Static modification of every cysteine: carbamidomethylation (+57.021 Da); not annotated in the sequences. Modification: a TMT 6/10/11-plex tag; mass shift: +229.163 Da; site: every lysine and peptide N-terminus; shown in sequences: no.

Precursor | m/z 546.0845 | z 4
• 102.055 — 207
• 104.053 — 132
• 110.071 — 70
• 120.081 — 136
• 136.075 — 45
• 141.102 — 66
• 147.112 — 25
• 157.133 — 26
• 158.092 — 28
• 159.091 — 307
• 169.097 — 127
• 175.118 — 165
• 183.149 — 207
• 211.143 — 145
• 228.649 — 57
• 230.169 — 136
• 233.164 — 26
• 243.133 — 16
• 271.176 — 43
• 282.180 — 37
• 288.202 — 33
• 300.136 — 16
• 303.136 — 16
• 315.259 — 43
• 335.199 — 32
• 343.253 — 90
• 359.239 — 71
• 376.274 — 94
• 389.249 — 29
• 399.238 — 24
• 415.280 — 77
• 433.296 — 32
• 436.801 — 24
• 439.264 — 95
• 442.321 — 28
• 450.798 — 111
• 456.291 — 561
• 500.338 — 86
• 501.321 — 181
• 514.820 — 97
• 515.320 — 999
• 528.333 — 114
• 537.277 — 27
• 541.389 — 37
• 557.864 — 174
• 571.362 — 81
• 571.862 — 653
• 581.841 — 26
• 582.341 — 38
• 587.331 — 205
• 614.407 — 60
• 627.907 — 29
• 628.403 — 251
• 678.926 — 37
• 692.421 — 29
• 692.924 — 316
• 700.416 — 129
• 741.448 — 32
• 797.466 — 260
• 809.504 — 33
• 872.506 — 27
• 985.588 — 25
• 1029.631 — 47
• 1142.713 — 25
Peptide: LKEAELLEPLMPAIR
Certainty: 99%
Formula: C94[13C]8H175N21[15N]2O26S | Intensity explained: 73% | Protein's organism: Homo sapiens
Ions assigned:
- 175.118: y1
- 288.202: y2
- 359.239: y3
- 456.291: y4
- 228.649: y4++
- 587.331: y5
- 700.416: y6
- 797.466: y7
- 399.238: y7++
- 343.253: b1
- 415.280: b3++
- 450.798: b4++
- 1029.631: b5
- 515.320: b5++
- 1142.713: b6
- 571.862: b6++
- 628.403: b7++
- 692.924: b8++
- 741.448: b9++
- 158.092: y1-NH3
- 271.176: y2-NH3
- 439.264: y4-NH3
- 315.259: a1
- 141.102: int(PA-CO)
- 169.097: int(PA)
- 183.149: int(PL-CO)
- 211.143: int(PL)
- 243.133: int(EL)
- 282.180: int(PAI)
- 300.136: int(MPA)
- 102.055: imm E
- 104.053: imm M
- 230.169: tag ion

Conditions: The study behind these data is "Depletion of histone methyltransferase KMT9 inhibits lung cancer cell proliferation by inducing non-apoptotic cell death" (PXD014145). Species of origin: Homo sapiens. The sample: strain: A549; material: cells; time: 3 days after transfection; medium: DMEM with 10% fetal calf serum; mixed conditions: siControl and siKMT9alpha knock-down, 4 replicates each. The digesting enzyme was trypsin. The peptide ions were fragmented by HCD; the mass spectrometer was Q Exactive.